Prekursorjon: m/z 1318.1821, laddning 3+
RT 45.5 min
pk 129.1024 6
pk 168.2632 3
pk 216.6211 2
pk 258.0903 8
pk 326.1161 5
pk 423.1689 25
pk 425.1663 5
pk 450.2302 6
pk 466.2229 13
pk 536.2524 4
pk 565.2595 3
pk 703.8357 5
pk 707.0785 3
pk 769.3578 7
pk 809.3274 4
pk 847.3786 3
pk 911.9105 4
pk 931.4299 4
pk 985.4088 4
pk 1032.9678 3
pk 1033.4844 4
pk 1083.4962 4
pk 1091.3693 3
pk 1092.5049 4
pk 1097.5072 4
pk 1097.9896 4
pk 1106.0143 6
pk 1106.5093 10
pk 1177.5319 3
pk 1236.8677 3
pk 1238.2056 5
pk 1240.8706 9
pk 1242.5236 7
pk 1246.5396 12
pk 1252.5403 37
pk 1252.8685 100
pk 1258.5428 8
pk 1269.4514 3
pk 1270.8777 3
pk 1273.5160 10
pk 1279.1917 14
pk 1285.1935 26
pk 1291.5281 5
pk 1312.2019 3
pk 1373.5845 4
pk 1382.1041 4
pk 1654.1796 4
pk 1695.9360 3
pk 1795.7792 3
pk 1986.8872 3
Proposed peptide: RREPGGYDSSSTLMSS(ph)ELETTSFFDS(ph)DEDDSTSR isolated at M+1
Confidence: 55%
Other possibilities: RREPGGYDSSSTLMS(ph)SELETTSFFDS(ph)DEDDSTSR isolated at M+1 (30%)
The peaks do not settle the modification site.
Source protein: Segment polarity protein dishevelled homolog DVL-3 (DVL3, Q92997); Residues: 167-200; Species: Homo sapiens
Annotation, taking the likeliest candidate:
| m/z | ion |
|---|---|
| 1285.1935 | precursor-H3PO4+++ |
| 466.2229 | b8++ |
| 769.3578 | b14++ |
| 450.2302 | y4 |
| 703.8357 | b13++ |
| 809.3274 | y7 |
| 931.4299 | b8 |
| 1083.4962 | b20-H3PO4++ |
| 1382.1041 | b25-H3PO4++ |
| 911.9105 | b17-H3PO4++ |
| 1373.5845 | b24++ |
| 1032.9678 | b19-H3PO4++ |
| 1177.5319 | b22-H3PO4++ |
| 847.3786 | b16-H3PO4++ |
| 565.2595 | y5 |

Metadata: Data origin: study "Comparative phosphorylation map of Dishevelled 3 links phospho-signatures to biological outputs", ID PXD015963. Sample species: Homo sapiens. Conditions of this sample: strain: HEK293T; material: cells, anti-FLAG immunoprecipitate (DVL3 gel band); genotype: FLAG-DVL3 overexpression; treatment: NEK2 co-expression; extract: TiO2 phosphopeptide enrichment. Digestion: trypsin. Instrument and fragmentation method: LTQ Orbitrap Elite, HCD.